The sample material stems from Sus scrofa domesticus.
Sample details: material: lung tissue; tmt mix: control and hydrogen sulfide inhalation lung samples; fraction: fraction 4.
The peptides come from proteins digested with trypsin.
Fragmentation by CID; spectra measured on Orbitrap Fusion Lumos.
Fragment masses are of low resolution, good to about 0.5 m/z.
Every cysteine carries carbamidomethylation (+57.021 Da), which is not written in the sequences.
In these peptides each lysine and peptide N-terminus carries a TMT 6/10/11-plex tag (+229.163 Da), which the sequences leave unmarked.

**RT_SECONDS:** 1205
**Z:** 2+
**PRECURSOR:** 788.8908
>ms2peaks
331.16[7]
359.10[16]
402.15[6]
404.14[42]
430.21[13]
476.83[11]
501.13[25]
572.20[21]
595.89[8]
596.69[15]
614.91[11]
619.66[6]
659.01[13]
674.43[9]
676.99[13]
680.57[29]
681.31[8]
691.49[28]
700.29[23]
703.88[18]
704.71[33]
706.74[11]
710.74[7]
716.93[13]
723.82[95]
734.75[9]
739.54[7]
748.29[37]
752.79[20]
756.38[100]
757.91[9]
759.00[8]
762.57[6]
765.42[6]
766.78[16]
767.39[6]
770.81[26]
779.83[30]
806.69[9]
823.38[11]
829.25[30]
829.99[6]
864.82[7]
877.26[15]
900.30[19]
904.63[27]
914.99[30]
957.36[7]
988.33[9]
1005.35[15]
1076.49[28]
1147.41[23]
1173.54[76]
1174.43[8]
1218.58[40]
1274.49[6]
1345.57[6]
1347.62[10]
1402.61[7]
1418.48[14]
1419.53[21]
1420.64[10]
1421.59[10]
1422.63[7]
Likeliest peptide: EAAAQEAGTDTAGR
How sure: high
Other possibilities: none
Modifications: only the fixed ones | Molecular formula: C60[13C]4H106N19[15N]O26 | Mass error: -1.3 ppm | Bonds covered: 12 of 13 | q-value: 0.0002 | Precursor neutral mass: 1575.767 Da
Peak identities:
| m/z | ion |
|---|---|
| 331.16 | a1 |
| 359.10 | b1 |
| 402.15 | a2 |
| 404.14 | y4 |
| 430.21 | b2 |
| 501.13 | b3 or y5-H2O |
| 572.20 | b4 |
| 700.29 | b5 |
| 748.29 | y8 |
| 779.83 | precursor-H2O 2+ |
| 829.25 | b6 |
| 877.26 | y9 |
| 900.30 | b7 |
| 957.36 | b8 |
| 988.33 | y10-NH3 |
| 1005.35 | y10 |
| 1076.49 | y11 |
| 1147.41 | y12 |
| 1173.54 | b10 |
| 1174.43 | b10 13C |
| 1218.58 | y13 |
| 1274.49 | b11 |
| 1345.57 | b12 |
| 1402.61 | b13 |